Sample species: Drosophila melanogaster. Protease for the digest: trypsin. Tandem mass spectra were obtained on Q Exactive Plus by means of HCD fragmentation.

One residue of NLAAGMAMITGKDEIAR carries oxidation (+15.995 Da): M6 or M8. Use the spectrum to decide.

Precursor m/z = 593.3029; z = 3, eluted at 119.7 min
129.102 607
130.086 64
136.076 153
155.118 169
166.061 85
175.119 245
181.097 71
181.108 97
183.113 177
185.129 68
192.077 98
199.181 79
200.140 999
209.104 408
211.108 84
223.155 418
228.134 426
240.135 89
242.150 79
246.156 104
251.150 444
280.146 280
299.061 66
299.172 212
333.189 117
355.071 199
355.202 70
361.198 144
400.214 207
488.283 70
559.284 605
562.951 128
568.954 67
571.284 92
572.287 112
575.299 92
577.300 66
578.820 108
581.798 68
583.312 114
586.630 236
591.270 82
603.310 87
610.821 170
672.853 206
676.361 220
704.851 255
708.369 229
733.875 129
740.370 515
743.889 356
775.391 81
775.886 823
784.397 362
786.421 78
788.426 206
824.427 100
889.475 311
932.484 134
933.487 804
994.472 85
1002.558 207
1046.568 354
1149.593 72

Fits M8, not M6: y10++ at 575.299, y11++ at 610.821 and y10 at 1149.593. Site: M8. Peptide: NLAAGMAM[Oxidation]ITGKDEIAR.

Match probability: 99%
Peak labels:
m/z 175.119: y1
m/z 246.156: y2
m/z 488.283: y4
m/z 603.310: y5
m/z 788.426: y7
m/z 889.475: y8
m/z 1002.558: y9
m/z 1149.593: y10
m/z 575.299: y10++
m/z 610.821: y11++
m/z 704.851: y13++
m/z 740.370: y14++
m/z 775.886: y15++
m/z 228.134: b2
m/z 299.172: b3
m/z 578.820: y11-CH4SO++
m/z 672.853: y13-CH4SO++
m/z 708.369: y14-CH4SO++
m/z 743.889: y15-CH4SO++
m/z 211.108: b2-NH3
m/z 200.140: a2